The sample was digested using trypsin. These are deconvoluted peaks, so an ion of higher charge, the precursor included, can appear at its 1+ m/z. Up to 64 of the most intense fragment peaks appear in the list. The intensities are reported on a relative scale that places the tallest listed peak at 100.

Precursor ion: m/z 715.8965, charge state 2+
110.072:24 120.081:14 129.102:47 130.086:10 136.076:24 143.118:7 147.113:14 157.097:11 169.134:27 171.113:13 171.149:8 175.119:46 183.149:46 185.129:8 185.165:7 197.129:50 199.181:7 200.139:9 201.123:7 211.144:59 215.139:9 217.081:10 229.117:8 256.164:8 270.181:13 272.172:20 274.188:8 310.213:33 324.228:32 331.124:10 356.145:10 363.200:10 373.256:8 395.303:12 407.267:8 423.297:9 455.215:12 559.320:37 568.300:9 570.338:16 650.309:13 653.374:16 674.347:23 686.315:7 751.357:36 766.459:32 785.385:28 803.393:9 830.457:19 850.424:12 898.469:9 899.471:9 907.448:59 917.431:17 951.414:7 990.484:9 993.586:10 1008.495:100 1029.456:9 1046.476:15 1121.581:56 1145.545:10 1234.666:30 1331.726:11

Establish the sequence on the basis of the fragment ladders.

Precursor record: m/z 715.8965 | charge 2+ | neutral mass 1429.778 Da.

y series (read from the C-terminus; start 19.018, water plus a proton):
y1 175.119: +156.101 = R
y3 363.200: +188.081 = a gap that could be G + M, or S + T
y ion 650.309: +287.109 = a gap that could be T + W
y ion 751.357: +101.048 = T
y ion 850.424: +99.067 = V
y ion 907.448: +57.024 = G
y ion 1008.495: +101.047 = T
y ion 1121.581: +113.086 = L/I
y ion 1234.666: +113.085 = L/I
y ion 1331.726: +97.060 = P
Gap from the last y ion to MH+: 99.06 = V

b series, read from the N-terminus, starting from a proton (1.007):
b2 197.129: +196.122 = a gap that could be P + V
b3 310.213: +113.084 = L/I
b4 423.297: +113.084 = L/I

Partial sequence: VPLLTGVT[287.109][188.081]R. Any L could be I.

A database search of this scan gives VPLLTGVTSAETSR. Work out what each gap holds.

Gap 287.109 -> SAE (287.112)
Gap 188.081 -> TS (188.080)
Calculated mass 1429.778 Da; observed 1429.778 Da.

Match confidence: 99%
Fragment assignments: 169.13 = a2 | 175.12 = y1 | 197.13 = b2 | 310.21 = b3 | 324.23 = internal PLL | 363.20 = y3 | 395.30 = a4 | 423.30 = b4 | 650.31 = y6 | 751.36 = y7 | 850.42 = y8 | 907.45 = y9 | 990.48 = y10-H2O | 1008.50 = y10 | 1121.58 = y11 | 1234.67 = y12 | 1331.73 = y13